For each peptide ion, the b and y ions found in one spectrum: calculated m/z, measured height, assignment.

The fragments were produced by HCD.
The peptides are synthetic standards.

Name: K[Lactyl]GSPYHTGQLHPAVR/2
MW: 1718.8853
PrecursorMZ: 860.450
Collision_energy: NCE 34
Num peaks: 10
175.119 21 y(1)
258.145 4 b(2)
345.177 27 b(3)
442.230 4 b(4)
558.307 2 y(10) 2+
605.293 3 b(5)
688.365 17 y(12) 2+
1115.607 48 y(10)
1278.670 18 y(11)
1375.723 100 y(12)

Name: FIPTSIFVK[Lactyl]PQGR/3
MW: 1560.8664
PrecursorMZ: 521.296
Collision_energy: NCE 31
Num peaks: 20
175.119 16 y(1)
232.140 8 y(2)
261.160 8 b(2)
360.199 6 y(3)
378.722 1 y(6) 2+
452.256 5 y(7) 2+
457.252 100 y(4)
459.260 16 b(4)
508.798 3 y(8) 2+
546.292 11 b(5)
651.364 8 y(11) 2+
657.368 27 y(5)
659.376 4 b(6)
756.436 18 y(6)
903.505 14 y(7)
905.513 2 b(8)
1016.589 1 y(8)
1103.621 14 y(9)
1105.629 3 b(9)
1204.668 1 y(10)

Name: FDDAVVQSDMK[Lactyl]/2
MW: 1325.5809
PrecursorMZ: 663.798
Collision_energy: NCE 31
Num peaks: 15
263.103 40 b(2)
340.650 1 y(5) 2+
378.130 62 b(3)
439.718 1 y(7) 2+
449.167 39 b(4)
465.201 17 y(3)
548.235 21 b(5)
552.233 40 y(4)
647.304 19 b(6)
680.292 35 y(5)
779.360 100 y(6)
878.429 44 y(7)
949.466 20 y(8)
1064.493 33 y(9)
1179.520 21 y(10)

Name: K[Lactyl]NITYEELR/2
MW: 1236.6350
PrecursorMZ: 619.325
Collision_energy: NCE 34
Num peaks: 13
175.119 18 y(1)
288.203 24 y(2)
315.166 63 b(2)
417.246 11 y(3)
428.250 18 b(3)
529.298 2 b(4)
546.288 14 y(4)
709.352 48 y(5)
810.399 100 y(6)
923.483 72 y(7)
950.447 3 b(7)
1037.526 48 y(8)
1063.531 7 b(8)

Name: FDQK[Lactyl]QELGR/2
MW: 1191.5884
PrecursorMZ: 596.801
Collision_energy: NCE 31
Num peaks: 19
175.119 15 y(1)
232.140 61 y(2)
263.103 28 b(2)
301.666 1 y(5) 2+
345.224 37 y(3)
391.161 21 b(3)
401.725 6 y(6) 2+
424.693 1 b(6) 2+
465.754 13 y(7) 2+
474.267 53 y(4)
523.267 1 y(8) 2+
591.277 11 b(4)
602.326 100 y(5)
719.336 1 b(5)
802.442 68 y(6)
848.378 1 b(6)
930.500 41 y(7)
961.463 1 b(7)
1045.527 23 y(8)

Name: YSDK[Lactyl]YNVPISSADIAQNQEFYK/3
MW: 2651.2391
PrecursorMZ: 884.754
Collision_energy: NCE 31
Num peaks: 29
147.113 72 y(1)
251.103 12 b(2)
310.176 48 y(2)
422.180 7 b(6) 2+
457.245 44 y(3)
471.714 14 b(7) 2+
478.727 3 y(7) 2+
514.246 6 y(8) 2+
566.246 43 b(4)
586.287 17 y(4)
714.346 18 y(5)
729.309 30 b(5)
813.388 11 b(14) 2+
828.389 72 y(6)
843.352 19 b(6)
855.920 10 y(15) 2+
942.420 88 b(7)
956.447 42 y(7)
1027.484 100 y(8)
1039.473 5 b(8)
1140.568 17 y(9)
1152.557 5 b(9)
1255.595 27 y(10)
1326.621 15 b(11)
1326.632 15 y(11)
1413.664 3 y(12)
1500.697 22 y(13)
1512.685 1 b(13)
1710.833 4 y(15)

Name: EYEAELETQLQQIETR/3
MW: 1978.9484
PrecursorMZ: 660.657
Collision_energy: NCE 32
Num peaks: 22
175.119 86 y(1)
259.650 1 y(4) 2+
276.167 64 y(2)
293.113 31 b(2)
405.209 77 y(3)
422.156 16 b(3)
444.251 7 y(7) 2+
493.193 13 b(4)
508.280 4 y(8) 2+
518.293 67 y(4)
558.804 2 y(9) 2+
622.235 16 b(5)
646.352 100 y(5)
735.320 8 b(6)
744.389 5 y(12) 2+
774.410 97 y(6)
864.362 12 b(7)
887.495 78 y(7)
965.410 7 b(8)
1015.553 43 y(8)
1116.601 7 y(9)
1245.643 6 y(10)

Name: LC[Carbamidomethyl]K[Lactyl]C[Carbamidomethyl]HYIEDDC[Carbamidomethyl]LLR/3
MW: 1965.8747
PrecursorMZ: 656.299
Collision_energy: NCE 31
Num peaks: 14
175.119 100 y(1)
288.203 20 y(2)
386.167 2 b(5) 2+
401.287 12 y(3)
524.241 8 b(7) 2+
598.784 41 y(9) 2+
667.314 2 y(10) 2+
920.414 7 y(7)
934.391 1 b(6)
1176.518 2 b(8)
1196.562 1 y(9)
1291.545 1 b(9)
1406.572 1 b(10)
1493.651 1 y(11)